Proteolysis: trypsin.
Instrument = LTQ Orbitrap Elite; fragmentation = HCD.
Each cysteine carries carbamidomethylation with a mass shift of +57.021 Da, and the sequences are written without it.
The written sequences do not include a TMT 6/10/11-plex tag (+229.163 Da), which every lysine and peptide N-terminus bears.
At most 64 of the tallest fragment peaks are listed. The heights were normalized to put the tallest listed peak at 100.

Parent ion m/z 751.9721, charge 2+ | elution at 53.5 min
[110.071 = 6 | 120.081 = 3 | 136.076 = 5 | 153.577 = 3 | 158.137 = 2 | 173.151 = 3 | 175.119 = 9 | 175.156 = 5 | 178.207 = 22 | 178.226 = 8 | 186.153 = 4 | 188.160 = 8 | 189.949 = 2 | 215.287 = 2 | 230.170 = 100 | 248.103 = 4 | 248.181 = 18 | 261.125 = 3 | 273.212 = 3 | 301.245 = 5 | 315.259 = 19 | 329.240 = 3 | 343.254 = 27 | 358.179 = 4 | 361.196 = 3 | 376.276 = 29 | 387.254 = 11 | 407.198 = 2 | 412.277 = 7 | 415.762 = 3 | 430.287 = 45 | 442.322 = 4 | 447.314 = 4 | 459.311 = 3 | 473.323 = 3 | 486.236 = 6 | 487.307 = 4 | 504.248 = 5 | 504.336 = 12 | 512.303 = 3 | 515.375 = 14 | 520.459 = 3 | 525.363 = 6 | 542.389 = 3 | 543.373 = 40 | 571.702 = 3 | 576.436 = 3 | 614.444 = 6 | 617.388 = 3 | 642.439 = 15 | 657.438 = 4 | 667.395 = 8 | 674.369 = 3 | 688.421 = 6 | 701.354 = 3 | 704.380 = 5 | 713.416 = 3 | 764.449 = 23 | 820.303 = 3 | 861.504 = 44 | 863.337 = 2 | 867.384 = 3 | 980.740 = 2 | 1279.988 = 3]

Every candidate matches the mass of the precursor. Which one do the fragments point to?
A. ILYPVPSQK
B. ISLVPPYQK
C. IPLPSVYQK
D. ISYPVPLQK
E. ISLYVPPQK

ISLVPPYQK, labeled B.

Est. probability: 99%
Peak annotations:
  376.28 y1
  504.34 y2
  667.40 y3
  764.45 y4
  861.50 y5
  343.25 b1
  430.29 b2
  543.37 b3
  642.44 b4
  487.31 y2-NH3
  412.28 b2-H2O
  525.36 b3-H2O
  315.26 a1
  515.38 a3
  614.44 a4
  261.13 PY internal
  358.18 PPY internal
  486.24 PPYQ internal
  136.08 Y immonium
  230.17 cleaved tag